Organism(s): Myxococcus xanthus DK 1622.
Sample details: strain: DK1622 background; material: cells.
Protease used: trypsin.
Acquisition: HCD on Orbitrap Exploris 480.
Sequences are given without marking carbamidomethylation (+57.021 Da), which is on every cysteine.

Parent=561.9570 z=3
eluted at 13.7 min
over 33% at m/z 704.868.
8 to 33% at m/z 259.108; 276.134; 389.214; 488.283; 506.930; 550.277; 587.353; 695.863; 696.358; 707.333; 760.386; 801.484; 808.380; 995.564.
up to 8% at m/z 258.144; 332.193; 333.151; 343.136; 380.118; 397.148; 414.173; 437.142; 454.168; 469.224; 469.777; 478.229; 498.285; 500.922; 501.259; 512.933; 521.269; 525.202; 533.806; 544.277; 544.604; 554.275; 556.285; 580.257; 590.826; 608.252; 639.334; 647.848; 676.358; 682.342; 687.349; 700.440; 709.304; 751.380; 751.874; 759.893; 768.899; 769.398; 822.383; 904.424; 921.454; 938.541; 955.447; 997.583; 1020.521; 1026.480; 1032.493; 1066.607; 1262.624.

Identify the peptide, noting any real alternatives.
{"FQGGNNAGHTLVVGGQK": "99%"}

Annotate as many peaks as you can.
y2-NH3+ 258.144, b2-NH3+ 259.108, b2+ 276.134, y3+ 332.193, int. GGNN 343.136, y4+ 389.214, y9++ 469.777, y5+ 488.283, y10++ 498.285, y16+++ 512.933, y11++ 533.806, precursor-NH3+++ 556.285, y6+ 587.353, y12++ 590.826, y13++ 647.848, y14++ 676.358, y15-H2O++ 695.863, y15-NH3++ 696.358, y7+ 700.440, y15++ 704.868, y16-H2O++ 759.893, y16++ 768.899, y16++ isotope 769.398, y8+ 801.484, y9+ 938.541, y10+ 995.564, y11+ 1066.607